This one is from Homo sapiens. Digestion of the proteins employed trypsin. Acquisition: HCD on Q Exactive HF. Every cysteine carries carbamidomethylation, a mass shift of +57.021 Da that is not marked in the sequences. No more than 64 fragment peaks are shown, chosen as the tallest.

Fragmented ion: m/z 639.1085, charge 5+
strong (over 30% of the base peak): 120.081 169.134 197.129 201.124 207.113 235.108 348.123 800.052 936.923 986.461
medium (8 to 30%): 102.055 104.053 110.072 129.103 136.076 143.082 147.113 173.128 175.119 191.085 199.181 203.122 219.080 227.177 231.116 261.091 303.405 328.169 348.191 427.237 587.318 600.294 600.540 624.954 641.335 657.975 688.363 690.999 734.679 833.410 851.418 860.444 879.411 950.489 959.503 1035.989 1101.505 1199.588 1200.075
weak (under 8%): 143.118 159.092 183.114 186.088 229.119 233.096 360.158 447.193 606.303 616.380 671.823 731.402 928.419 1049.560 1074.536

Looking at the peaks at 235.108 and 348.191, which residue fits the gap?
Between the peaks lies a gap of 113.083, matching leucine or isoleucine (L/I), for which the residue mass is 113.084.

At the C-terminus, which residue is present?
R (arginine).

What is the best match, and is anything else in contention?
SFISMEVPVMVVN(+0.98)GKDDMHDVEDELAKR, probability 0.98

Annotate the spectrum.
175.12 y1 +R
616.38 y5
731.40 y6 +D
860.44 y7 +E
959.50 y8 +V
1074.54 y9 +D
606.30 y10²⁺ +H
671.82 y11²⁺ +M
879.41 y15²⁺
936.92 y16²⁺ +N(+0.98)
624.95 y16³⁺
986.46 y17²⁺ +V
657.98 y17³⁺
1035.99 y18²⁺ +V
691.00 y18³⁺
1101.51 y19²⁺ +M
734.68 y19³⁺
1199.59 y21²⁺ +PV
800.05 y21³⁺
235.11 b2 +SF
348.19 b3 +I
928.42 y16-NH3²⁺
207.11 a2
169.13 internal VP-CO
173.13 internal IS-CO
183.11 internal IS-H2O
191.09 internal SM-CO
197.13 internal VP
201.12 internal IS
203.12 internal VM-CO
219.08 internal SM
229.12 internal EV
231.12 internal VM
233.10 internal ME-CO
261.09 internal ME
328.17 internal PVM
348.12 internal SME
360.16 internal MEV
427.24 internal VPVM
447.19 internal SMEV
641.34 internal PVMVVN(+0.98)
102.06 immonium E
104.05 immonium M
110.07 immonium H
120.08 immonium F

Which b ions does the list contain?
b2 and b3.

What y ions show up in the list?
y1, y5, y6, y7, y8, y9, y10, y11, y15, y16, y17, y18, y19 and y21.